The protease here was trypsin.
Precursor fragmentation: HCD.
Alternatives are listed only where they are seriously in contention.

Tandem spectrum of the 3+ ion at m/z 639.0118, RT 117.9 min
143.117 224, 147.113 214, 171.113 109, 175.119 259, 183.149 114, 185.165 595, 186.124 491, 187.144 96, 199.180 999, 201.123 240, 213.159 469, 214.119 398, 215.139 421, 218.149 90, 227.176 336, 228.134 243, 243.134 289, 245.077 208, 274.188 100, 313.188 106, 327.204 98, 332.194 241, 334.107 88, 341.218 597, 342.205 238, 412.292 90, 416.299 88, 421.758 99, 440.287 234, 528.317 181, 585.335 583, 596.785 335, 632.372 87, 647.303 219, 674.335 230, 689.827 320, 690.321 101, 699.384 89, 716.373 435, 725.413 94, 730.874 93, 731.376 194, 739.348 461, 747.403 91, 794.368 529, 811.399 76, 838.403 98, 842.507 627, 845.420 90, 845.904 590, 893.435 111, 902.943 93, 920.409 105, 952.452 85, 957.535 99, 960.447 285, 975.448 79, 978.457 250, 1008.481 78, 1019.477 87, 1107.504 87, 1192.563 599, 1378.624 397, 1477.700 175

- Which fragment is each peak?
  175.12 → y1
416.30 → y3
632.37 → y5
842.51 → y7
421.76 → y7++
957.54 → y8
674.34 → y12++
730.87 → y13++
213.16 → b2
342.21 → b3
185.17 → a2

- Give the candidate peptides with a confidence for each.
  VIEIIGDAM[Oxidation]DPLTDLKR
How sure: 0.99
Not ruled out: -
Likely interfering peptide: DAM[Oxidation]TDKIEVVFEDEVR (3+, m/z 637.97): y2 274.19, b3 334.11, y5 647.30, y6 794.37, y7 893.44, b8 920.41, b9 1019.48